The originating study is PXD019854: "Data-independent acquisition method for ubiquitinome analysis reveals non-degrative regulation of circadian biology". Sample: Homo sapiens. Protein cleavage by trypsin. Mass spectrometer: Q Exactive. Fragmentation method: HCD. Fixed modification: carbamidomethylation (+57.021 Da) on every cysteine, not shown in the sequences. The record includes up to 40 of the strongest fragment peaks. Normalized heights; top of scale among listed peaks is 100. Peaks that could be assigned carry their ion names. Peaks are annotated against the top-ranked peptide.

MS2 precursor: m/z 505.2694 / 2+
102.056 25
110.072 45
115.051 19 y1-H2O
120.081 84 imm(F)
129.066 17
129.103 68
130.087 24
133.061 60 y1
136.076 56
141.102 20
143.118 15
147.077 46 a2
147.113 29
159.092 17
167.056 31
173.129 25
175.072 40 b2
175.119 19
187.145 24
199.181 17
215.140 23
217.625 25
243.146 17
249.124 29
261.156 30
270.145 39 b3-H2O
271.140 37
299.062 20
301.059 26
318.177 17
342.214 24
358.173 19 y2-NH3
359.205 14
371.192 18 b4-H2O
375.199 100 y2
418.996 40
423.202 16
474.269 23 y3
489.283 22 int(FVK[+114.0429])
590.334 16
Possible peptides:
* SSLTFVK[+114.0429]N (very strong)
Modifications: a diglycine remnant of ubiquitin on K7; Molecular formula: C44H72N12O15; Theoretical neutral mass: 1008.5240 Da; Backbone bonds with an ion: 4 of 7; From protein: Isoform 3 of Protein ECT2 (ECT2, Q9H8V3-3); Organism: Homo sapiens; Observed mass: 1008.524 Da